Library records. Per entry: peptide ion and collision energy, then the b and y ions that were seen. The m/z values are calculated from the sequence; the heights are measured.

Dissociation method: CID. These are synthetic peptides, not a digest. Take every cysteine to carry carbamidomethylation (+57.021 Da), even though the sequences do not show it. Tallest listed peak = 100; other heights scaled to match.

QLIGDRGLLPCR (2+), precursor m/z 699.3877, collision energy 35
	242.150 (3) b2
	335.150 (2) y2
	342.195 (2) b6(2+)
	355.234 (5) b3
	358.200 (3) y6(2+)
	412.255 (9) b4
	432.202 (28) y3
	436.250 (100) y7(2+)
	483.790 (2) b9(2+)
	493.764 (4) y8(2+)
	522.274 (14) y9(2+)
	527.282 (10) b5
	532.317 (2) b10(2+)
	545.286 (12) y4
	578.816 (5) y10(2+)
	612.332 (2) b11(2+)
	635.358 (28) y11(2+)
	658.370 (24) y5
	683.383 (19) b6
	715.392 (20) y6
	740.405 (1) b7
	853.489 (8) b8
	871.493 (16) y7
	966.573 (38) b9
	986.520 (9) y8
	1043.542 (1) y9
	1063.626 (2) b10
	1156.625 (2) y10
	1223.656 (15) b11
	1269.710 (3) y11

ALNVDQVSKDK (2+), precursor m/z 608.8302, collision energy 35
	185.128 (5) b2
	262.140 (10) y2
	299.171 (19) b3
	390.235 (5) y3
	398.240 (7) b4
	459.748 (7) y8(2+)
	477.267 (22) y4
	478.264 (4) b9(2+)
	513.267 (15) b5
	516.770 (100) y9(2+)
	535.777 (3) b10(2+)
	573.312 (20) y10(2+)
	576.335 (20) y5
	641.325 (5) b6
	704.394 (33) y6
	740.394 (10) b7
	819.421 (77) y7
	827.426 (4) b8
	918.489 (29) y8
	955.521 (3) b9
	1032.532 (34) y9
	1070.548 (24) b10

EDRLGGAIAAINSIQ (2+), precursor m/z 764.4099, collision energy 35
	245.077 (1) b2
	260.160 (7) y2
	347.193 (5) y3
	350.175 (1) b7(2+)
	401.178 (5) b3
	442.235 (1) b9(2+)
	461.235 (28) y4
	477.754 (6) b10(2+)
	514.262 (8) b4
	534.296 (8) b11(2+)
	571.283 (6) b5
	574.320 (25) y5
	591.317 (6) b12(2+)
	628.305 (7) b6
	634.833 (66) b13(2+)
	642.375 (6) y13(2+)
	645.357 (22) y6
	691.375 (45) b14(2+)
	699.342 (27) b7
	716.394 (41) y7
	812.426 (70) b8
	829.478 (10) y8
	883.463 (60) b9
	900.515 (3) y9
	954.500 (60) b10
	957.536 (3) y10
	1014.558 (8) y11
	1067.584 (100) b11
	1127.642 (5) y12
	1181.627 (25) b12
	1268.659 (19) b13
	1283.743 (1) y13
	1381.743 (52) b14
	1398.770 (1) y14

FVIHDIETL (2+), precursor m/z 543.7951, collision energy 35
	233.150 (51) y2
	247.144 (8) b2
	249.147 (1) b4(2+)
	306.661 (1) b5(2+)
	360.228 (2) b3
	362.192 (10) y3
	363.203 (2) b6(2+)
	364.185 (1) y6(2+)
	420.727 (2) y7(2+)
	427.724 (6) b7(2+)
	470.261 (1) y8(2+)
	475.276 (1) y4
	478.248 (78) b8(2+)
	497.287 (5) b4
	590.303 (1) y5
	612.314 (4) b5
	725.398 (33) b6
	727.362 (6) y6
	840.446 (16) y7
	854.441 (100) b7
	939.515 (1) y8
	955.488 (58) b8

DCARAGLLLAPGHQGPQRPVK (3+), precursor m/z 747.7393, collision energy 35
	246.181 (2) y2
	250.171 (1) y4(2+)
	252.105 (1) b4(2+)
	276.065 (3) b2
	314.200 (1) y5(2+)
	316.134 (2) b6(2+)
	343.234 (8) y3
	347.102 (2) b3
	362.727 (1) y6(2+)
	372.677 (5) b7(2+)
	391.238 (1) y7(2+)
	429.219 (12) b8(2+)
	455.267 (10) y8(2+)
	485.761 (11) b9(2+)
	499.335 (5) y4
	503.203 (6) b4
	521.279 (3) b10(2+)
	523.796 (17) y9(2+)
	552.307 (7) y10(2+)
	574.240 (4) b5
	598.316 (4) b12(2+)
	600.833 (85) y11(2+)
	627.394 (5) y5
	631.262 (5) b6
	636.352 (23) y12(2+)
	666.846 (22) b13(2+)
	692.894 (4) y13(2+)
	724.446 (23) y6
	730.875 (72) b14(2+)
	759.386 (5) b15(2+)
	781.468 (56) y7
	805.978 (4) y15(2+)
	834.489 (4) y16(2+)
	857.430 (29) b8
	870.007 (10) y17(2+)
	871.941 (11) b17(2+)
	909.526 (27) y8
	948.058 (4) y18(2+)
	949.992 (14) b18(2+)
	970.514 (28) b9
	983.576 (3) y19(2+)
	998.518 (4) b19(2+)
	1041.551 (100) b10
	1046.585 (8) y9
	1048.052 (13) b20(2+)
	1063.592 (1) y20(2+)
	1103.607 (12) y10
	1138.604 (1) b11
	1195.625 (10) b12
	1200.660 (30) y11
	1271.697 (4) y12
	1332.684 (5) b13
	1384.781 (1) y13
	1614.817 (1) b16

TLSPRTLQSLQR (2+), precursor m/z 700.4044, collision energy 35
	215.139 (11) b2
	302.171 (9) b3
	303.178 (8) y2
	385.232 (3) b7(2+)
	399.224 (5) b4
	416.262 (14) y3
	423.246 (7) y7(2+)
	449.261 (3) b8(2+)
	492.777 (12) b9(2+)
	501.296 (8) y8(2+)
	503.294 (34) y4
	549.823 (66) y9(2+)
	555.325 (32) b5
	593.339 (30) y10(2+)
	613.349 (17) b11(2+)
	631.352 (27) y5
	649.881 (16) y11(2+)
	656.373 (31) b6
	744.436 (39) y6
	769.457 (16) b7
	845.484 (88) y7
	897.515 (39) b8
	984.547 (30) b9
	1001.585 (8) y8
	1097.631 (60) b10
	1098.638 (14) y9
	1185.670 (3) y10
	1225.690 (100) b11

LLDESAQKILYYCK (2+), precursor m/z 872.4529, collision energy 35
	307.143 (42) y2
	342.202 (10) b3
	443.237 (2) b8(2+)
	470.207 (63) y3
	471.245 (23) b4
	494.270 (2) y7(2+)
	499.779 (2) b9(2+)
	556.322 (2) b10(2+)
	558.277 (8) b5
	558.299 (8) y8(2+)
	629.314 (11) b6
	633.270 (100) y4
	637.334 (20) y10(2+)
	637.853 (20) b11(2+)
	701.855 (91) y11(2+)
	719.385 (2) b12(2+)
	746.354 (78) y5
	757.373 (21) b7
	759.369 (80) y12(2+)
	799.400 (5) b13(2+)
	815.911 (22) y13(2+)
	859.438 (55) y6
	885.468 (18) b8
	987.533 (51) y7
	998.552 (52) b9
	1111.636 (81) b10
	1115.592 (29) y8
	1186.629 (30) y9
	1273.661 (35) y10
	1274.699 (86) b11
	1402.703 (8) y11
	1437.762 (30) b12
	1517.730 (17) y12
	1597.793 (10) b13
	1630.815 (1) y13

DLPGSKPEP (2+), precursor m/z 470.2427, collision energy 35
	229.118 (5) b2
	245.113 (1) y2
	279.150 (1) y5(2+)
	326.171 (1) b3
	342.166 (1) y3
	348.190 (1) b7(2+)
	356.187 (100) y7(2+)
	383.193 (1) b4
	412.711 (2) b8(2+)
	412.729 (2) y8(2+)
	557.293 (1) y5
	598.320 (1) b6
	614.314 (2) y6
	695.372 (1) b7
	711.367 (15) y7
	824.415 (3) b8
	824.451 (3) y8